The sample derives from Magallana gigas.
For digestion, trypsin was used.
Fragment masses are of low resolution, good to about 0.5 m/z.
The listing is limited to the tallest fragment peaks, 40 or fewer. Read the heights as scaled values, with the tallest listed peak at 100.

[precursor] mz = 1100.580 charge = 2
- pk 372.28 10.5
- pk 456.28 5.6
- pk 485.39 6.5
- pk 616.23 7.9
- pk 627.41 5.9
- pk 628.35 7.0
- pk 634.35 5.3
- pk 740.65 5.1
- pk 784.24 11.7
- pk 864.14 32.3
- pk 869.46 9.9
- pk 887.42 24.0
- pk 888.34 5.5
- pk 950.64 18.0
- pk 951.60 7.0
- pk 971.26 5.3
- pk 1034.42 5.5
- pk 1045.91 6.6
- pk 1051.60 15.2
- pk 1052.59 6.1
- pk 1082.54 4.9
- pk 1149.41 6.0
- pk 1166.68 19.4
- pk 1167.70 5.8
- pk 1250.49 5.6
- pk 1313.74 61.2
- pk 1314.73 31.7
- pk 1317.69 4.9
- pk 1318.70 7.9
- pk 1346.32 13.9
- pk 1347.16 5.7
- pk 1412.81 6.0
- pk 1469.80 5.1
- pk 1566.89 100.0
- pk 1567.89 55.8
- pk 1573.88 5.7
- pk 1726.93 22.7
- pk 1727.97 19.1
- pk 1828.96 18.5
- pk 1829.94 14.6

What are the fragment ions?
  372.28 y3 +PQK
  485.39 y4 +L
  627.41 y6 +AA
  740.65 y7 +L
  950.64 y9 +PL
  1051.60 y10 +T
  1166.68 y11 +D
  1313.74 y12 +F
  1412.81 y13 +V
  1469.80 y14 +G
  1566.89 y15 +P
  784.24 y15²⁺
  1726.93 y16 +C(+57.02)
  864.14 y16²⁺
  971.26 y18²⁺ +TI
  634.35 b5
  887.42 b8 +PGV
  1034.42 b9 +F
  1149.41 b10 +D
  1250.49 b11 +T
  1573.88 b14 +PLL
  1828.96 b17 +AAL
  456.28 b4-H2O
  616.23 b5-H2O
  869.46 b8-H2O
  888.34 b8 iso1
  951.60 y9 iso1
  1052.59 y10 iso1
  1167.70 y11 iso1
  1314.73 y12 iso1
  1567.89 y15 iso1
  1727.97 y16 iso1
  1829.94 b17 iso1

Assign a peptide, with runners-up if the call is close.
VC(+57.02)TIC(+57.02)PGVFDTPLLAALPQK
Estimated probability: 0.99

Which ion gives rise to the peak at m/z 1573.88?
The ion at m/z 1573.88 is b14, corresponding to the first 14 residues (VCTICPGVFDTPLL), charge 1+.

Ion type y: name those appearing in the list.
y3, y4, y6, y7, y9, y10, y11, y12, y13, y14, y15, y16 and y18.

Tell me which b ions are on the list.
b5, b8, b9, b10, b11, b14 and b17.

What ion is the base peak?
The peak at m/z 1566.89 comes from y15, that is, the last 15 residues (PGVFDTPLLAALPQK), charge 1+.